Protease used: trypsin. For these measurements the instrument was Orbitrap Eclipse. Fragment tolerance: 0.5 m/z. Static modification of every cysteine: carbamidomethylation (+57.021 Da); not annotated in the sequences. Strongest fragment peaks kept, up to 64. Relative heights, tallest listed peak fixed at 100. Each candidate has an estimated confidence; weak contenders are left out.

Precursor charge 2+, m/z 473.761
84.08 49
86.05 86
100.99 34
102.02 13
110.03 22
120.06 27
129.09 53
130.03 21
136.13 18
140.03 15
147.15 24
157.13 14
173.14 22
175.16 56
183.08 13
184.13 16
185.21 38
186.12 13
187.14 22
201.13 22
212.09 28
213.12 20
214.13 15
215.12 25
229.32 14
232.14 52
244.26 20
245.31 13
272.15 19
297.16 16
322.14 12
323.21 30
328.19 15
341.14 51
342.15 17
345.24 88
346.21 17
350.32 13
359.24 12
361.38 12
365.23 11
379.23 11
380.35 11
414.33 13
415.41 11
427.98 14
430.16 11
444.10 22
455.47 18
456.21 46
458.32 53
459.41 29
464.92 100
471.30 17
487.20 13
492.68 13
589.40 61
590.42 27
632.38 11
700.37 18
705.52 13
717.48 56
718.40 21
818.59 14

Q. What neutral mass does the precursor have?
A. Using (m/z − 1.00728) × 2, the mass is 945.507 Da.

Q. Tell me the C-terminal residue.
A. It is arginine (R).

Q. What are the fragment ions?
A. 86.05 -> immonium L/I, 100.99 -> a(1), 157.13 -> y(1)-H2O, 175.16 -> y(1), 212.09 -> b(2)-H2O, 215.12 -> y(2)-NH3, 232.14 -> y(2), 328.19 -> y(3)-NH3, 341.14 -> b(3)-NH3, 345.24 -> y(3), 359.24 -> y(6)^2, 458.32 -> y(4), 464.92 -> precursor-H2O^2, 471.30 -> b(4)-H2O, 589.40 -> y(5), 590.42 -> y(5) 13C, 700.37 -> y(6)-NH3, 717.48 -> y(6), 718.40 -> y(6) 13C, 818.59 -> y(7)

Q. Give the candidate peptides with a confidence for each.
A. QTQMILGR (firm)